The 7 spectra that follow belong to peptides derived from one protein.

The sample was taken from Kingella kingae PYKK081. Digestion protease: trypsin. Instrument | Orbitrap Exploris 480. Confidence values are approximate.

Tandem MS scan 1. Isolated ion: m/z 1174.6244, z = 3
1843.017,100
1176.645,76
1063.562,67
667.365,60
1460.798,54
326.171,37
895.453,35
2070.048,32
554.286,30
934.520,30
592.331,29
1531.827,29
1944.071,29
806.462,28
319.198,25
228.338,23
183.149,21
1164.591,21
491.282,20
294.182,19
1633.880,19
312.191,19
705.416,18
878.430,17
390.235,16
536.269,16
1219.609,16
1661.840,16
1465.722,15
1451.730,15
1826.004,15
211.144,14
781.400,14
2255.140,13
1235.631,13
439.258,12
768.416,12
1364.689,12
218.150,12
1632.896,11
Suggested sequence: LDPIDINNPTAAETITPLTAGNLLEQTLTTATAK
Confidence: 98%
Fragment ions:
1843.017	y18
1176.645	y11
1063.562	y10
667.365	b6
1460.798	y14
326.171	b3
895.453	b8
554.286	b5
934.520	y9
592.331	y6
1531.827	y15
1944.071	y19
806.462	y8
319.198	y3
183.149	internal PI-CO
1164.591	b11
491.282	y5
294.182	internal ITP-H2O
312.191	internal ITP
705.416	y7
878.430	b8-NH3
390.235	y4
536.269	b5-H2O
1661.840	b16-H2O
1465.722	b14
1826.004	y18-NH3
211.144	internal PI
781.400	b7
1235.631	b12
439.258	b4
1364.689	b13
218.150	y2
1632.896	y16

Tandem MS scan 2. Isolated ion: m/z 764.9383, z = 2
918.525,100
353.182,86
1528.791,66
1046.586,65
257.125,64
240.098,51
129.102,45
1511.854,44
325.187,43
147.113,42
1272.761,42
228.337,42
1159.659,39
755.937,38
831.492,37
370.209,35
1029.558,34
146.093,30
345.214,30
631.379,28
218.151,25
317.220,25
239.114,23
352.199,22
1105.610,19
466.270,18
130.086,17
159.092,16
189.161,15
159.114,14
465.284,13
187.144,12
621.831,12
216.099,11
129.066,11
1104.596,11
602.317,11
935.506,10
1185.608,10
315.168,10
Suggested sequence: QQILQSSLSQVVAK
Confidence: 99%
Fragment ions:
918.525	y9
353.182	b3-NH3
1046.586	y10
257.125	b2
240.098	b2-NH3
129.102	y1-H2O
147.113	y1
1272.761	y12
1159.659	y11
755.937	precursor-H2O++
831.492	y8
370.209	b3
1029.558	y10-NH3
631.379	y6
218.151	y2
317.220	y3
239.114	b2-H2O
352.199	b3-H2O
466.270	b4-NH3
130.086	y1-NH3
465.284	b4-H2O
216.099	internal QS
315.168	internal SQV

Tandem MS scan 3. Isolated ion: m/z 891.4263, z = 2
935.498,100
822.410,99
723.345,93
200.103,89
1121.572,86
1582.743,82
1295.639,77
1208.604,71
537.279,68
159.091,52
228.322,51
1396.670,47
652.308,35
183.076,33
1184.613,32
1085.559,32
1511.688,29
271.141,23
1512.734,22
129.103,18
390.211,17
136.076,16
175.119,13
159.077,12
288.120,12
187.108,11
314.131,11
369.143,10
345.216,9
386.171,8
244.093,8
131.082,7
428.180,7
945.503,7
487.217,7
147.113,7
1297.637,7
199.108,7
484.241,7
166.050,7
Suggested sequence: AQADTSSWLVADFSQR
Confidence: 99%
Fragment ions:
935.498	y8
822.410	y7
723.345	y6
200.103	b2
1121.572	y9
1582.743	y14
1295.639	y11
1208.604	y10
537.279	y4
159.091	Imm-W
1396.670	y12
652.308	y5
183.076	b2-NH3
271.141	b3
390.211	y3
175.119	y1
288.120	internal ADT
369.143	b4-NH3
386.171	b4
487.217	b5

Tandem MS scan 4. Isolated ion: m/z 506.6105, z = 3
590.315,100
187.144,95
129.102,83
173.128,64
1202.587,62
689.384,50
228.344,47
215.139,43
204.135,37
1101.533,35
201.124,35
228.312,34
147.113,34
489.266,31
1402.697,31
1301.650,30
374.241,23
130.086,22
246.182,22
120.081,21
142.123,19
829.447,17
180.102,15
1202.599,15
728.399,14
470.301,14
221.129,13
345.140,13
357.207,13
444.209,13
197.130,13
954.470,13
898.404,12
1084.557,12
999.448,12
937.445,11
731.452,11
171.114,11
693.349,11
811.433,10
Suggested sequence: KIDLSNGTVTDGAVK
Confidence: 99%
Fragment ions:
590.315	y6
129.102	y1-H2O
689.384	y7
147.113	y1
489.266	y5
374.241	y4
130.086	y1-NH3
246.182	y2
829.447	b8
728.399	b7
470.301	b4
345.140	internal TDGA
811.433	b8-H2O

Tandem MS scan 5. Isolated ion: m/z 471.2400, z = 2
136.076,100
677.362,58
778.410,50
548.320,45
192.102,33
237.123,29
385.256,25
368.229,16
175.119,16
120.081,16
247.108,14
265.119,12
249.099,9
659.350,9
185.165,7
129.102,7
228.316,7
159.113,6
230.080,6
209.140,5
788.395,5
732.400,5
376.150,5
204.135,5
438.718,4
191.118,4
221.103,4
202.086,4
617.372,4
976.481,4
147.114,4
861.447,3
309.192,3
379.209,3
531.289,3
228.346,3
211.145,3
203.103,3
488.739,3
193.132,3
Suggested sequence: YTEYPLR
Confidence: 99%
Fragment ions:
136.076	Imm-Y
677.362	y5
778.410	y6
548.320	y4
237.123	a2
385.256	y3
368.229	y3-NH3
175.119	y1
247.108	b2-H2O
265.119	b2
659.350	y5-H2O
376.150	b3-H2O
531.289	y4-NH3
211.145	internal PL

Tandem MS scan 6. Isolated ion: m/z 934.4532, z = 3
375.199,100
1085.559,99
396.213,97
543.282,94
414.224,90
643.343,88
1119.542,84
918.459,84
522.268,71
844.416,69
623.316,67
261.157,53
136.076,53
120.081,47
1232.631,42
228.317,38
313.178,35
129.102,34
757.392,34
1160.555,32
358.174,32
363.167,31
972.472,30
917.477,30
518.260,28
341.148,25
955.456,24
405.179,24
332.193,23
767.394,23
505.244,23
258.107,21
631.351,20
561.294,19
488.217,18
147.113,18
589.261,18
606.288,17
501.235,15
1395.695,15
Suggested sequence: QEFLITAANDGM[Oxidation]VYLFQSNPDVNAK
Confidence: 98%
Fragment ions:
643.343	y6
1119.542	y10
844.416	y8
136.076	Imm-Y
120.081	Imm-F
1232.631	y11
129.102	y1-H2O
757.392	y7
1160.555	b11
358.174	internal TAAN
363.167	internal FQS
972.472	y9
518.260	b4
955.456	y9-NH3
405.179	b3
332.193	y3
258.107	b2
631.351	b5
147.113	y1
501.235	b4-NH3
1395.695	y12

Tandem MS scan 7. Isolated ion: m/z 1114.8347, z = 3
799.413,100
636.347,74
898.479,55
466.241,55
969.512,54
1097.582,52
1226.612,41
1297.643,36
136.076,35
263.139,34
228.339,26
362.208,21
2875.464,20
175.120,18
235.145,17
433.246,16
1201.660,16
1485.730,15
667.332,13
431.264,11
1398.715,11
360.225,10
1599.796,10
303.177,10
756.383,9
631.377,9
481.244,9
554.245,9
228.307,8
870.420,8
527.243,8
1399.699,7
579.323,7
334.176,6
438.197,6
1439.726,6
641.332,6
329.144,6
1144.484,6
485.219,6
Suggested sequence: YVVAFGTGSDM[Oxidation]YASDYNSTAEQAVYGIYQR
Confidence: 99%
Fragment ions:
799.413	y6
636.347	y5
898.479	y7
466.241	y3
969.512	y8
1097.582	y9
1226.612	y10
1297.643	y11
136.076	Imm-Y
263.139	b2
362.208	b3
175.120	y1
235.145	a2
433.246	b4
1485.730	y13
1398.715	y12
1599.796	y14
303.177	y2
579.323	y4
334.176	internal AVY
329.144	internal AEQ
1144.484	b11

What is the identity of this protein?
PilC1 (pilC1, B6SE66).

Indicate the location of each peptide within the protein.
QQILQSSLSQVVAK (107-120), YTEYPLR (318-324), AQADTSSWLVADFSQR (551-566), QEFLITAANDGMVYLFQSNPDVNAK (676-700), KIDLSNGTVTDGAVK (948-962), YVVAFGTGSDMYASDYNSTAEQAVYGIYQR (987-1016), LDPIDINNPTAAETITPLTAGNLLEQTLTTATAK (1021-1054).

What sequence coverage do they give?
10% of the sequence (141 out of 1362 residues).